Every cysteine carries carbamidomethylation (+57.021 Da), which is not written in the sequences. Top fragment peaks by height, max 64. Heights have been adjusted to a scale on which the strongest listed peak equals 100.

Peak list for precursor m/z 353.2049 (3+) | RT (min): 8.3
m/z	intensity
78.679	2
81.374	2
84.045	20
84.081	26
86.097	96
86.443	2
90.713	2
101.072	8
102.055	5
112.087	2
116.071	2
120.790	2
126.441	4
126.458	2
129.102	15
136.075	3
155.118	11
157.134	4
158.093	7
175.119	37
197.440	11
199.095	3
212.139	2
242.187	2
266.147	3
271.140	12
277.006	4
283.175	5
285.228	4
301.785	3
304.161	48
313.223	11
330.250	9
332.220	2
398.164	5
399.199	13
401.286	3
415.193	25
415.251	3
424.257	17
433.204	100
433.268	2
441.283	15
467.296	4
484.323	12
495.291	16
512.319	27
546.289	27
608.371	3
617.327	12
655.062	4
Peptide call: KIAQALEER
Conf.: 99%
Close rivals: none
Mods: none | Elemental formula: C45H80N14O15 | Monoisotopic mass: 1056.5928 Da | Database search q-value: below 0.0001 | From protein: GST N-terminal domain-containing protein (SMACR_00542, A0A8S9A122) | Residues: 88-96 | Organism: Sordaria macrospora | Residues the ladder does not order: K1-I2
Ion assignments: 175.12 y1; 304.16 y2; 433.20 y3; 546.29 y4; 617.33 y5; 242.19 b2; 313.22 b3; 441.28 b4; 512.32 b5; 158.09 y1-NH3; 415.19 y3-H2O; 424.26 b4-NH3; 212.14 b4-H2O²⁺; 495.29 b5-NH3; 608.37 b6-NH3; 285.23 a3; 484.32 a5; 271.14 internal AQA; 84.05 imm. E-H2O; 84.08 imm. K-NH3; 86.10 imm. L/I; 101.07 imm. Q; 102.06 imm. E; 112.09 imm. R-NH3

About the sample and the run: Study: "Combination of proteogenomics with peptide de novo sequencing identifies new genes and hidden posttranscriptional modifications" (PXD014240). Species: Sordaria macrospora. Proteolysis was carried out with trypsin.